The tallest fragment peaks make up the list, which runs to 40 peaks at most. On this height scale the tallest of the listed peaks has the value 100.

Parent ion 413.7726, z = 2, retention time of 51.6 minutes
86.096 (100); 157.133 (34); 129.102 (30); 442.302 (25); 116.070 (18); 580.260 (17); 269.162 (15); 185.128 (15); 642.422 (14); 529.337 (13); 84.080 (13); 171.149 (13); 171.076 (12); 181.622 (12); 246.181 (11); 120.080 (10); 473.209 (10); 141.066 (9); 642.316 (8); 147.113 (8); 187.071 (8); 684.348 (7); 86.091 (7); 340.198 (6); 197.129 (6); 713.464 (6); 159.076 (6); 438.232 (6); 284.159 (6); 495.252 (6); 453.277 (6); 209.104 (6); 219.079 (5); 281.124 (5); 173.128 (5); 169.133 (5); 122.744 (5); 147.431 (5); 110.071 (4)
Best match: LALSPVVK (confidence 99%)
Theoretical neutral mass: 825.5324 Da; Precursor mass error: -2.1 ppm; Intensity explained: 56%; Measured neutral mass: 825.531 Da; Termini: one end was not made by the enzyme
Fragment assignments:
* 84.080 = imm K-NH3
* 86.096 = imm L/I
* 129.102 = y1-H2O
* 147.113 = y1
* 157.133 = a2
* 169.133 = int. PV-CO
* 185.128 = b2
* 197.129 = int. PV
* 246.181 = y2
* 284.159 = int. SPV
* 442.302 = y4
* 529.337 = y5
* 642.422 = y6

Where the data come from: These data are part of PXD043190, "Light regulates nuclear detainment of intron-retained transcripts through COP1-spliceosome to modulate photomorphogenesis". Material from Arabidopsis thaliana was analysed. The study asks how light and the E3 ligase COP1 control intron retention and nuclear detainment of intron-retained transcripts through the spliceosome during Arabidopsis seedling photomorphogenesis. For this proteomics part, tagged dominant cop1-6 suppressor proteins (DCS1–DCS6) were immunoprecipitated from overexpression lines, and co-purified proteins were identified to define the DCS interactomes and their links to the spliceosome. Sample details: genotype: DCS2 overexpression (YFP tag); treatment: immunoprecipitation bait DCS2 (YFP tag). The proteins were cleaved with trypsin. The peptide ions were fragmented by HCD; the mass spectrometer was Orbitrap Fusion.